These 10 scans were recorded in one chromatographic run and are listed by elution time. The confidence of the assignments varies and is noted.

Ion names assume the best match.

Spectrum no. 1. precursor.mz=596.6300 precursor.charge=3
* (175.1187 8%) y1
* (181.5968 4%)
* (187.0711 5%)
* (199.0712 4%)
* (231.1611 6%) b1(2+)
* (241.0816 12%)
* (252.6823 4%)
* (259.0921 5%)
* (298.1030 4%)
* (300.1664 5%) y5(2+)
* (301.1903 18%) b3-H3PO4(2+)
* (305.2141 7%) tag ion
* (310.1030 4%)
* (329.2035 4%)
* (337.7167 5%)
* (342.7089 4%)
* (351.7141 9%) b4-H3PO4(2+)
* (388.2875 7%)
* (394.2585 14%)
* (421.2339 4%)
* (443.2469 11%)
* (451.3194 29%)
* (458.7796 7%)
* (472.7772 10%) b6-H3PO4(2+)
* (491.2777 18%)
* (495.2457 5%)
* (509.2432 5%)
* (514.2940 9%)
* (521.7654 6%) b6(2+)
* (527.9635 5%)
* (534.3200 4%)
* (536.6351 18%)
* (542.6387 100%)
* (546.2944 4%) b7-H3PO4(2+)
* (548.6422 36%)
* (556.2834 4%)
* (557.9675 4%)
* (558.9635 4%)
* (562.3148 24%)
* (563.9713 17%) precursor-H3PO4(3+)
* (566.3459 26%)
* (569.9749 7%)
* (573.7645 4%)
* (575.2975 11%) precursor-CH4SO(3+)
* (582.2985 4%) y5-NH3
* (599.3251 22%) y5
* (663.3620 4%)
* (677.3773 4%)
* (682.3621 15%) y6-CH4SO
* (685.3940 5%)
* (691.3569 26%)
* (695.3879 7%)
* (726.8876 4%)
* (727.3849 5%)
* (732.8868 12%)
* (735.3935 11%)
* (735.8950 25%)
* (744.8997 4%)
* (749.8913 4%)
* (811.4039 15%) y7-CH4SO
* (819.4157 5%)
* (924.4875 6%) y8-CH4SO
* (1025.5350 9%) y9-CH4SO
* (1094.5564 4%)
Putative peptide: [TMTpro]-RAS[Phospho]TIEM[Oxidation]PQQAR (fairly high, 95%); else [TMTpro]-RAST[Phospho]IEM[Oxidation]PQQAR (very low, 5%)
Mods: a TMTpro tag on the N-terminus, phosphorylation on S3 and oxidation on M7 | Chemical formula: C64[13C]7H124N21[15N]2O26PS | Share of listed intensity explained: 25% | Bond coverage: 4 of 11 | Organism: Mus musculus | Residues whose order the peaks leave open: A2-E6, P8-A11

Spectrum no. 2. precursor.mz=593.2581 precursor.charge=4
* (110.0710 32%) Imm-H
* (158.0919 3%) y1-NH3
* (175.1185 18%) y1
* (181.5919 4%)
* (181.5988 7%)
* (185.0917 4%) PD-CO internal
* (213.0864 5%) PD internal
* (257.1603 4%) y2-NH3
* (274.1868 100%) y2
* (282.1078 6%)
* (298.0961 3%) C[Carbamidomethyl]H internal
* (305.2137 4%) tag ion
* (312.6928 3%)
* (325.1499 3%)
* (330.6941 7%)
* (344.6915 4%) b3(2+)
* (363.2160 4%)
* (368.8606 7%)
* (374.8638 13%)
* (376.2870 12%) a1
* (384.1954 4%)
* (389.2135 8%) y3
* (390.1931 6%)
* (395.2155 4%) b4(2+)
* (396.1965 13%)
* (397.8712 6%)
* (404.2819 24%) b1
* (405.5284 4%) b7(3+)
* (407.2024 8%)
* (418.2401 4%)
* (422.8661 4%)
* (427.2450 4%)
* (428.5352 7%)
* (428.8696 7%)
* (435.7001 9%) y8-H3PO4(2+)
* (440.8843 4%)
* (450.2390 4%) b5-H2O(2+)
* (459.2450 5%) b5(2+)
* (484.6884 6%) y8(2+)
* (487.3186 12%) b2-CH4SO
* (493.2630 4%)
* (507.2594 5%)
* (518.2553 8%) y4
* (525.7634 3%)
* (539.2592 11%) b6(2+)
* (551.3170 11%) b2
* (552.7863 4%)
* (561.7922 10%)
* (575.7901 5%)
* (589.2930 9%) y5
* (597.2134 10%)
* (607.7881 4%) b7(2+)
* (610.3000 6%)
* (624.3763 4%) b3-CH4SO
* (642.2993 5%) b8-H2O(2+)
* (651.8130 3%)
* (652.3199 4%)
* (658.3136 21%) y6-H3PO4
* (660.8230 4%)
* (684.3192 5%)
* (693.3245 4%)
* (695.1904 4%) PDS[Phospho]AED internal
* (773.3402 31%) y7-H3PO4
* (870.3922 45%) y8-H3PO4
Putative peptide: [TMTpro]-VM[Oxidation]HTQC[Carbamidomethyl]HSTPDS[Phospho]AEDVR (high, 99%)
Mods: a TMTpro tag on the N-terminus, oxidation on M2, carbamidomethylation on C6 and phosphorylation on S12 | Chemical formula: C86[13C]7H150N27[15N]2O37PS2 | Share of listed intensity explained: 69% | Bond coverage: 13 of 16 | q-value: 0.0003 | Organism: Mus musculus | Residues whose order the peaks leave open: S8-T9, P10-S12

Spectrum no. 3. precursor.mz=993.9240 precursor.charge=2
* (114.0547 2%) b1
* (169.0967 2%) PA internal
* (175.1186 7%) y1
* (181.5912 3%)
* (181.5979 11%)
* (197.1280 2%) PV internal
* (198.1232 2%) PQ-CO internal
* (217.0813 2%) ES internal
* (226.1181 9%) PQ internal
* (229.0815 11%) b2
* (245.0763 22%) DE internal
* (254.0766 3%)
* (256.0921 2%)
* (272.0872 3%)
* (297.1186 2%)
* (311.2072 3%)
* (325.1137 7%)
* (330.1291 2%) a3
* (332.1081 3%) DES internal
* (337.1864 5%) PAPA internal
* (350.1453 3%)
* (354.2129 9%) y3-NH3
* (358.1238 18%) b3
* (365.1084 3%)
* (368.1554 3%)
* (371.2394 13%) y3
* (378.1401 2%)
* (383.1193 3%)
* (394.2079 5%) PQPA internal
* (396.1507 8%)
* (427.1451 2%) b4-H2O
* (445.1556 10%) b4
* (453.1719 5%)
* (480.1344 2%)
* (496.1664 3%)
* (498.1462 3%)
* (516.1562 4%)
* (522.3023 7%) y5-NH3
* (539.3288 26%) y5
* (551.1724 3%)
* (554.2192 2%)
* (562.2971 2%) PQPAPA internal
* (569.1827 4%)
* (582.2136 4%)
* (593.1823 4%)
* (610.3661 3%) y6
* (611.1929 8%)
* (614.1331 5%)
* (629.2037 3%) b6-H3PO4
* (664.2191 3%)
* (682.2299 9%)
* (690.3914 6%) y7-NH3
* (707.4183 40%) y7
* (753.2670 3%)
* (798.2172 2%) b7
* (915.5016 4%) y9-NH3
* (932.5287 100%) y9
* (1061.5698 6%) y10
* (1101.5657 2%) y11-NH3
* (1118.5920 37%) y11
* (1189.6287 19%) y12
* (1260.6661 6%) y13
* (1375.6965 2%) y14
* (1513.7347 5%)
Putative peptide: [Acetyl]-ADESS[Phospho]DAAGEPQPAPAPVR (fairly high, 90%); else [Acetyl]-ADES[Phospho]SDAAGEPQPAPAPVR (very low, 5%)
Mods: acetylation on the N-terminus and phosphorylation on S5 | Chemical formula: C79H124N23O35P | Share of listed intensity explained: 76% | Bond coverage: 15 of 18 | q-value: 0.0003 | Organism: Mus musculus | Residues whose order the peaks leave open: P11-Q12, P15-A16, P17-V18

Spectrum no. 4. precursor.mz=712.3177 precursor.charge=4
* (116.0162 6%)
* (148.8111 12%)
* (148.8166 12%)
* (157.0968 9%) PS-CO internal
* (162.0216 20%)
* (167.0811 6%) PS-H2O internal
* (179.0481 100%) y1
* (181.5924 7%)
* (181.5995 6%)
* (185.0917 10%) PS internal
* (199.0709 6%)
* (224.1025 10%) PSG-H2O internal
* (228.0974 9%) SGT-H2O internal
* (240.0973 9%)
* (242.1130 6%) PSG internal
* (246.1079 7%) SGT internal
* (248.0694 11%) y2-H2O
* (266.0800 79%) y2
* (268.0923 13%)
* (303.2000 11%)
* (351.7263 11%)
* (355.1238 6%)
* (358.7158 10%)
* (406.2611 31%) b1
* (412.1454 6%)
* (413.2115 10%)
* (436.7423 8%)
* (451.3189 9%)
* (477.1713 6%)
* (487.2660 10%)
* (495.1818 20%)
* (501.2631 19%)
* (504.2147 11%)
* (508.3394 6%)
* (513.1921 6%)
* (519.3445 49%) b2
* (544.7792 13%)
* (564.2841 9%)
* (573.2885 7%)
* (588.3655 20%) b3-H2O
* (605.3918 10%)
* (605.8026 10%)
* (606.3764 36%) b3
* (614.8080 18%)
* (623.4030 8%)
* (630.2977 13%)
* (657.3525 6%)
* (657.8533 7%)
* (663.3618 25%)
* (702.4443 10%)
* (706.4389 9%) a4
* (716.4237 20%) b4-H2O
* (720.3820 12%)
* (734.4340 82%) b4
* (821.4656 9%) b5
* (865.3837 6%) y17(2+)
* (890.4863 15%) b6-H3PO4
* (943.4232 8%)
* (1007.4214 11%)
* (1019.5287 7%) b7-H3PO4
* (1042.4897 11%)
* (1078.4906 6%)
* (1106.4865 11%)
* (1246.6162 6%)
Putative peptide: [TMTpro]-TLSQSS[Phospho]ESGTLPSGPPGHTM[Oxidation]EVSC[Carbamidomethyl] (low, 60%); else [TMTpro]-TLSQSSES[Phospho]GTLPSGPPGHTM[Oxidation]EVSC[Carbamidomethyl] (very low, 10%); else [TMTpro]-TLSQSSESGTLPS[Phospho]GPPGHTM[Oxidation]EVSC[Carbamidomethyl] (very low, 5%); else [TMTpro]-TLSQSSESGT[Phospho]LPSGPPGHTM[Oxidation]EVSC[Carbamidomethyl] (very low, 5%)
Organism: Mus musculus

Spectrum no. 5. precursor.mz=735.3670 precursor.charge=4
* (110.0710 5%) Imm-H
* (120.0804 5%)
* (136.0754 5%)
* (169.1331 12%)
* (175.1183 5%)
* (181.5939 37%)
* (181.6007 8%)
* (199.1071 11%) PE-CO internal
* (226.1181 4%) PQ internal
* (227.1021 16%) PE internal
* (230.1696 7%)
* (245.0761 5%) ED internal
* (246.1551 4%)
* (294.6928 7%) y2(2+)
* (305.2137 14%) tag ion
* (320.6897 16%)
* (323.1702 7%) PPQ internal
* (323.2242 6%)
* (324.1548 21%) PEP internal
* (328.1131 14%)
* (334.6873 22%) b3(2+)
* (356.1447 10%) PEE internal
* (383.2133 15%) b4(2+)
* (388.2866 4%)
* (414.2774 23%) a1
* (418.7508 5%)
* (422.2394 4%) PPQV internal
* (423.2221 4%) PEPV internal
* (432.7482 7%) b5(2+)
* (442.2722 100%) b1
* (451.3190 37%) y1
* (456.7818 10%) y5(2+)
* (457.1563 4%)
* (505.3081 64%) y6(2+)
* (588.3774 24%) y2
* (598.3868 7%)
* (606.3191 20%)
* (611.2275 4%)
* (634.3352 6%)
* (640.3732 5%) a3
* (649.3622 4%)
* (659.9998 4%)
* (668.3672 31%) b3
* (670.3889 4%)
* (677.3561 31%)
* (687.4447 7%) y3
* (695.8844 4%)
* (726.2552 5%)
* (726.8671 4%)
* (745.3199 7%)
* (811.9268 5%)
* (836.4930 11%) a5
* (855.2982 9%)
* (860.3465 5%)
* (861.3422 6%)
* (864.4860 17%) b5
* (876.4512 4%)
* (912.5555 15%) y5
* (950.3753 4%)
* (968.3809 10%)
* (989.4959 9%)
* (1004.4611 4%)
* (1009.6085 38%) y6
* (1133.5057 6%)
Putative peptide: [TMTpro]-HPEPVPEEGS[Phospho]EDELPPQVHK[TMTpro] (fairly high, 90%)
Mods: a TMTpro tag on the N-terminus, phosphorylation on S10 and a TMTpro tag on K20 | Chemical formula: C114[13C]14H199N28[15N]4O44P | Share of listed intensity explained: 64% | Bond coverage: 9 of 19 | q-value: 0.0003 | Organism: Mus musculus | Residues whose order the peaks leave open: P2-E3, P6-L14, P16-Q17

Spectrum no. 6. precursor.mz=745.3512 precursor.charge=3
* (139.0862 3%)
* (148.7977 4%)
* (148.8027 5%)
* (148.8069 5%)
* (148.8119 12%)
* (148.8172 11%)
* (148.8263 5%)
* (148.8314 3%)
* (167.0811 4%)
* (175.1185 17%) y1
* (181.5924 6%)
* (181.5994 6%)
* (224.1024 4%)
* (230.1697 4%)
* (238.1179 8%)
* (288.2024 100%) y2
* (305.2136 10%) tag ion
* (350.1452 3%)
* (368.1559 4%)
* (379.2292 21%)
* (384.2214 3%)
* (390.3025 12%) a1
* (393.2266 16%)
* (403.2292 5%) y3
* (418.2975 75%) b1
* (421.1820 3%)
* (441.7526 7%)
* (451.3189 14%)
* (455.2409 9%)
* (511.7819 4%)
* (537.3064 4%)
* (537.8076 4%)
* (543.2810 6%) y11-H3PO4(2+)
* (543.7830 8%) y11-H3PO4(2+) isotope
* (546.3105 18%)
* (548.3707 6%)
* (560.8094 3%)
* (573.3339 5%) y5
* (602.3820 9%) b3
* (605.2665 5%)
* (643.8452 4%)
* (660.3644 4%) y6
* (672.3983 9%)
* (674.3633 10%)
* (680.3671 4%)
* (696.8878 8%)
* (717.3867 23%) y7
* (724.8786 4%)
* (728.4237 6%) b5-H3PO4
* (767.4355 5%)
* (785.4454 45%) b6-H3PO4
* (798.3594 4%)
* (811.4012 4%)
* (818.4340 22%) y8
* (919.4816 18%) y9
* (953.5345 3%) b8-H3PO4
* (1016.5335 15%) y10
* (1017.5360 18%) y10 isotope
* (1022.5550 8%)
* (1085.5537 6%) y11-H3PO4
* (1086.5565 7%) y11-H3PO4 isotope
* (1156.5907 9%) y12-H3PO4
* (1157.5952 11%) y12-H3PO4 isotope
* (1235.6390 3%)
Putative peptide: [TMTpro]-LPSGS[Phospho]GPAS[Phospho]PTTGSAVDIR (fairly high, 95%)
Mods: a TMTpro tag on the N-terminus, phosphorylation on S5 and phosphorylation on S9 | Chemical formula: C82[13C]7H151N23[15N]2O37P2 | Share of listed intensity explained: 62% | Bond coverage: 11 of 18 | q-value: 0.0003 | Organism: Mus musculus | Residues whose order the peaks leave open: P2-S3, G4-S9, A15-V16

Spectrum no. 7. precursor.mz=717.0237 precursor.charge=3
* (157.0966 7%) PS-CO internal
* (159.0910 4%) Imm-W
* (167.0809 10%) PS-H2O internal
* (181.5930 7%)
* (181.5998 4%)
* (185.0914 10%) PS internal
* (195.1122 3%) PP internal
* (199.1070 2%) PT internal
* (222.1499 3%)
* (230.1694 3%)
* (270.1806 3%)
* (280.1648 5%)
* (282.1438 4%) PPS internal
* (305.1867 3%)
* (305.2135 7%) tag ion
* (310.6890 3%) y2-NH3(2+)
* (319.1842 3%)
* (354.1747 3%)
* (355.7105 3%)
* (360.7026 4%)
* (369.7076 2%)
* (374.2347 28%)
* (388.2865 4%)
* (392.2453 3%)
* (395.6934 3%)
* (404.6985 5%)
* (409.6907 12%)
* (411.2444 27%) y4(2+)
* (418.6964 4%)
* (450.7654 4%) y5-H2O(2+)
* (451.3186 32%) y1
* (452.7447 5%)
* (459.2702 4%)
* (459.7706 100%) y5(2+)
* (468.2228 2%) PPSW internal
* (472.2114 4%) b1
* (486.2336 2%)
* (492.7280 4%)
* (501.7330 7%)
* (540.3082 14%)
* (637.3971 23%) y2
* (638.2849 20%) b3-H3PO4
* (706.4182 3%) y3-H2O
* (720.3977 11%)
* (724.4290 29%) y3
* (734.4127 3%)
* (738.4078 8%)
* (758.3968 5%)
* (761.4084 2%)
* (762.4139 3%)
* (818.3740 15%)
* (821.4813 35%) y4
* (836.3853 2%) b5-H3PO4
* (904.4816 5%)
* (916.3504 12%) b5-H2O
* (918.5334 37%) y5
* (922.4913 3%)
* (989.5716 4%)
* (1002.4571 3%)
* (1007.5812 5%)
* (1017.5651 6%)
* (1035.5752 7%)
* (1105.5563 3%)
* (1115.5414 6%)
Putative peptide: [TMTpro]-S[Phospho]PS[Phospho]PTPSLPPSWK[TMTpro] (high, 98%)
Mods: a TMTpro tag on the N-terminus, phosphorylation on S1, phosphorylation on S3 and a TMTpro tag on K13 | Chemical formula: C80[13C]14H149N17[15N]4O31P2 | Share of listed intensity explained: 63% | Bond coverage: 6 of 12 | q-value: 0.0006 | Organism: Mus musculus | Residues whose order the peaks leave open: P2-L8

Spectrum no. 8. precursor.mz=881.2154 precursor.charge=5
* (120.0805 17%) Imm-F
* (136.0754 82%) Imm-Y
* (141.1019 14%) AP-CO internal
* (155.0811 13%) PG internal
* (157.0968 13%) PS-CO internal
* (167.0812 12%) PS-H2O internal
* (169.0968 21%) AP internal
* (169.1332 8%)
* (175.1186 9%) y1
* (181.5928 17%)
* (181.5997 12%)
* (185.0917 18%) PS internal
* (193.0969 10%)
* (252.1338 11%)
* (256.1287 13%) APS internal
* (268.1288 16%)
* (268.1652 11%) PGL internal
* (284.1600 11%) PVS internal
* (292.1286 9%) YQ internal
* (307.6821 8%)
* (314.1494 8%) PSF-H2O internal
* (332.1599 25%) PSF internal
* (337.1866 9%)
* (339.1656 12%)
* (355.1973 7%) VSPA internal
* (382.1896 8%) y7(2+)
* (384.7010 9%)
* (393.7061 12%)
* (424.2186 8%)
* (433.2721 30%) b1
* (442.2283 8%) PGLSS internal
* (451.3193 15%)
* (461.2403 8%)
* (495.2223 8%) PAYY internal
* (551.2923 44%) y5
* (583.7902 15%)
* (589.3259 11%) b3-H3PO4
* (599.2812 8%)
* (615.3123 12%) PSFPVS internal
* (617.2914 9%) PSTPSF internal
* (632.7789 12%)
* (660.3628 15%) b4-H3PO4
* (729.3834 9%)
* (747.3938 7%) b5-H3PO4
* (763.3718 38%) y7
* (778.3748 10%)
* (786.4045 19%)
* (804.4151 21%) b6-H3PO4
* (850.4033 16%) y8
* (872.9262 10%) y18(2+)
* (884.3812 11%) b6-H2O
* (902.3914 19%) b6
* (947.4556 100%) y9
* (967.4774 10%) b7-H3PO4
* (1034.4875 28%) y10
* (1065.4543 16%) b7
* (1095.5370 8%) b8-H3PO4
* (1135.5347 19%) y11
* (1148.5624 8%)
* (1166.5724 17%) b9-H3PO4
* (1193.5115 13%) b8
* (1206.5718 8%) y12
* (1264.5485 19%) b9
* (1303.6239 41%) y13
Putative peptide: [TMTpro]-QS[Phospho]SASGYQAPSTPSFPVSPAYYPGLSSPATSPSPDSAAFR (low, 50%); else [TMTpro]-QSS[Phospho]ASGYQAPSTPSFPVSPAYYPGLSSPATSPSPDSAAFR (low, 40%)
Organism: Mus musculus

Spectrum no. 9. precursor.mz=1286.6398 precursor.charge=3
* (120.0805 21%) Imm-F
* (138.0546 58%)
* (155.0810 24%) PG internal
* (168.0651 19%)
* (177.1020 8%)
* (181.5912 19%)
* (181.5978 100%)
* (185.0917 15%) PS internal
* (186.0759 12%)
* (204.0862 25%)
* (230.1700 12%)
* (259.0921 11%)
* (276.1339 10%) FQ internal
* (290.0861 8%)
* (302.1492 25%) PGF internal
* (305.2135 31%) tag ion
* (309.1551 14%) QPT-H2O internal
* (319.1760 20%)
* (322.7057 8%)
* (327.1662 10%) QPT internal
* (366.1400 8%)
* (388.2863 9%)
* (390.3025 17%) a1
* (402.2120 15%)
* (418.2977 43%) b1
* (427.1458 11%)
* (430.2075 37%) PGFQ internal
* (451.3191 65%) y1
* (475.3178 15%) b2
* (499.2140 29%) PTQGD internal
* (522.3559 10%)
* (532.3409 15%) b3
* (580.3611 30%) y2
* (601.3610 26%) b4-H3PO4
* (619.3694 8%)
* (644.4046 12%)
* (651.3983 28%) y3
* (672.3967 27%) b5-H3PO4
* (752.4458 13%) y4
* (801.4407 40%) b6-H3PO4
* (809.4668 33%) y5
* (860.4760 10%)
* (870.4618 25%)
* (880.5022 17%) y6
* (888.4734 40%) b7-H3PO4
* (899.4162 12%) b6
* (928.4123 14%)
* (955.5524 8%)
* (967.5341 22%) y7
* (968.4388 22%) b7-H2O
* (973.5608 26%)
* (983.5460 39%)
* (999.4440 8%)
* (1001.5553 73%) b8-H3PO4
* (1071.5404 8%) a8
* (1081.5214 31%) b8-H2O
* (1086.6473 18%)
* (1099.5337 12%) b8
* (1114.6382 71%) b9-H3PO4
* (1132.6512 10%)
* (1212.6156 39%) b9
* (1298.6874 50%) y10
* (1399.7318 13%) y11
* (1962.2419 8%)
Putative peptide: [TMTpro]-LGGS[Phospho]AESLIPGFQPTQGDAFTTPSFSAGTAEK[TMTpro] (high, 99%)
Mods: a TMTpro tag on the N-terminus, phosphorylation on S4 and a TMTpro tag on K32 | Chemical formula: C156[13C]14H264N37[15N]4O58P | Share of listed intensity explained: 65% | Bond coverage: 15 of 31 | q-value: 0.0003 | Organism: Mus musculus | Residues whose order the peaks leave open: S4-E6, S7-L8, P10-T21, P23-F25

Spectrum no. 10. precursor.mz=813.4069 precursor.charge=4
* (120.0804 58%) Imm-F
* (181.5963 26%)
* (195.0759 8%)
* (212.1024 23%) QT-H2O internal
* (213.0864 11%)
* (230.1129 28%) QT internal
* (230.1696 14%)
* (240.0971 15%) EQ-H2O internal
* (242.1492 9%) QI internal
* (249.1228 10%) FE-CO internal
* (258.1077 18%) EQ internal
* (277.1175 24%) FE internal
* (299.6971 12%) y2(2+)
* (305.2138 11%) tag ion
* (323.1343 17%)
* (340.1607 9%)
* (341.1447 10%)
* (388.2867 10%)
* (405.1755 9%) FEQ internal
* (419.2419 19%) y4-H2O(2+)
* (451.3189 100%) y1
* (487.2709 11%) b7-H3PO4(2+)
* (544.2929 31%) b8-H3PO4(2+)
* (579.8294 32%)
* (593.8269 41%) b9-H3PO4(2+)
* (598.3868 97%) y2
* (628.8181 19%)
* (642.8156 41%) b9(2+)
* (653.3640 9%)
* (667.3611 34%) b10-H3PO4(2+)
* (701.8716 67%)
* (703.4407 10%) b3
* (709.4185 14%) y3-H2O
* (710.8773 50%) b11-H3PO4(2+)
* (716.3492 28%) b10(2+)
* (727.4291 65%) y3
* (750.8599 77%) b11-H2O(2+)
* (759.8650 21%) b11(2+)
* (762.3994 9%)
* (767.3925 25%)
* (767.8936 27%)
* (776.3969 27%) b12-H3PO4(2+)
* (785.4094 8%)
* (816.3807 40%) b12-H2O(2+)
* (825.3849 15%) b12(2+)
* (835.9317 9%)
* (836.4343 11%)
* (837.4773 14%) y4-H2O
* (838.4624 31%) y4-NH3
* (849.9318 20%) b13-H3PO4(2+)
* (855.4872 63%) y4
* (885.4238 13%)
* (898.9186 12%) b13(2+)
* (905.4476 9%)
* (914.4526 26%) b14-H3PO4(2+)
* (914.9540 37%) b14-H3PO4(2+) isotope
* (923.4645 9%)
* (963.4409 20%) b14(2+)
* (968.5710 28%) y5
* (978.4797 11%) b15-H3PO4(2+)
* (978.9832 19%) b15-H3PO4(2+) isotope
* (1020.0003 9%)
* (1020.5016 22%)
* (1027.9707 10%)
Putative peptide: [TMTpro]-RIEGGSS[Phospho]NVFSMFEQTQIQEFK[TMTpro] (low, 60%); else [TMTpro]-RIEGGS[Phospho]SNVFSMFEQTQIQEFK[TMTpro] (low, 40%)

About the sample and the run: Biological source: Mus musculus. Sample conditions: strain: Collaborative Cross strains (mixed in multiplex); material: heart; treatment: fasted 6 hours; extract: Fe-NTA phosphopeptide enrichment; multiplexed samples: male and female mice of 58 Collaborative Cross strains plus pooled reference. The digestion used trypsin. The technique used to fragment the peptides was HCD.